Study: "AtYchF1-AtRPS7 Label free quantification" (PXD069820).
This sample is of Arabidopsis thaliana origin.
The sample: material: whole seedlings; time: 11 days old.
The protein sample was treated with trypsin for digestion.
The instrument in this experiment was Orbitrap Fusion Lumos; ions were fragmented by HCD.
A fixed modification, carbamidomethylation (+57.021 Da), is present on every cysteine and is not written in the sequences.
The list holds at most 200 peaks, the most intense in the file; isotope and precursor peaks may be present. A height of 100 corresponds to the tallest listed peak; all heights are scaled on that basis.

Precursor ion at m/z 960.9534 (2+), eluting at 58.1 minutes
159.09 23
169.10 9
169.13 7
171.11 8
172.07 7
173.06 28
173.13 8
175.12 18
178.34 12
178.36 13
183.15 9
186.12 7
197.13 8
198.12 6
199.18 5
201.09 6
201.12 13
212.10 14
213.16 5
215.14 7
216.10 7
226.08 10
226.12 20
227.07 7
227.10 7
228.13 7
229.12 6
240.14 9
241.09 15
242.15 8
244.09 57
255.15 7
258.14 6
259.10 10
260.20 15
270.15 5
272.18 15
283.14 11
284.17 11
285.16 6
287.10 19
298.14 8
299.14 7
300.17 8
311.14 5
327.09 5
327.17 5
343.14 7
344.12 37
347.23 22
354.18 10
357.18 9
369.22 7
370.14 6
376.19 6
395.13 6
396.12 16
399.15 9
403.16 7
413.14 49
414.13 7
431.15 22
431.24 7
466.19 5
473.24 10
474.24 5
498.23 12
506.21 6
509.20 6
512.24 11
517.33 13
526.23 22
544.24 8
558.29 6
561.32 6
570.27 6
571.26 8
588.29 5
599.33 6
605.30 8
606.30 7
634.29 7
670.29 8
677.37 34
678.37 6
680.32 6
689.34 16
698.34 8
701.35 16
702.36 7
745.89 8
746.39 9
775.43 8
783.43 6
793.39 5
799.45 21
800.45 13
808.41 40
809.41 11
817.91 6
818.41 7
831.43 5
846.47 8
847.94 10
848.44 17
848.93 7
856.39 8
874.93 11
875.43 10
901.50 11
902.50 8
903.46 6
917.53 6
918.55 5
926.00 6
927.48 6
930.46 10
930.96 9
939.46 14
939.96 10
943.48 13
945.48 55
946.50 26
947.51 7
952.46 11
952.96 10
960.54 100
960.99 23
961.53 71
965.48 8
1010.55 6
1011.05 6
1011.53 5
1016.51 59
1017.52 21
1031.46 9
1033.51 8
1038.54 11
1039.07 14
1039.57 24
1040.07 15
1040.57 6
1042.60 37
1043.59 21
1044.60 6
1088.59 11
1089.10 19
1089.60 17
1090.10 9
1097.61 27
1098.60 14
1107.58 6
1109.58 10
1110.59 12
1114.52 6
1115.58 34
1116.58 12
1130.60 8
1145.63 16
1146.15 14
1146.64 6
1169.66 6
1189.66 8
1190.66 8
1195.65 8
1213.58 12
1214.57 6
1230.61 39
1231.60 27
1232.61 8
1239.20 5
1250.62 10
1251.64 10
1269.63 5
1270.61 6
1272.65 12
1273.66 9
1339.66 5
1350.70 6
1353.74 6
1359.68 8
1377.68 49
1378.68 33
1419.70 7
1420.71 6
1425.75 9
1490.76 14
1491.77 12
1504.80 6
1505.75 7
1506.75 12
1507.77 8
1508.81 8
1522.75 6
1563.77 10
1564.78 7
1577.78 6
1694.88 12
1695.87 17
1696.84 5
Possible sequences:
1. [+43.0058]-ENGSLFDVAHMCGLSLK, probability 0.90
Modified residues: carbamylation on the N-terminus
Monoisotopic mass: 1919.8870 Da
Bonds covered: 14 of 16
Precursor neutral mass: 1919.892 Da
Residues whose order the peaks leave open: G13-L14, L16-K17
Labelled peaks: {"173.06": "b1", "240.14": "int(GSL-H2O)", "258.14": "int(GSL)", "259.10": "a2", "260.20": "y2", "287.10": "b2", "327.09": "b3-NH3", "344.12": "b3", "347.23": "y3", "376.19": "int(LFD)", "403.16": "a4", "413.14": "b4-H2O", "414.13": "b4-NH3", "431.15": "b4", "473.24": "y8++", "517.33": "y5", "526.23": "b5-H2O", "544.24": "b5", "558.29": "y10++", "677.37": "y6", "680.32": "y12-H2O++", "689.34": "y12++", "745.89": "y13++", "746.39": "y13++ M+1", "808.41": "y7", "809.41": "y7 M+1", "817.91": "y15++", "818.41": "y15++ M+1", "874.93": "y16++", "875.43": "y16++ M+1", "945.48": "y8", "952.46": "precursor-NH3++", "952.96": "precursor-NH3++ M+1", "1016.51": "y9", "1017.52": "y9 M+1", "1115.58": "y10", "1116.58": "y10 M+1", "1213.58": "y11-NH3", "1230.61": "y11", "1231.60": "y11 M+1", "1232.61": "y11 M+2", "1359.68": "y12-H2O", "1377.68": "y12", "1378.68": "y12 M+1", "1490.76": "y13", "1491.77": "y13 M+1", "1577.78": "y14"}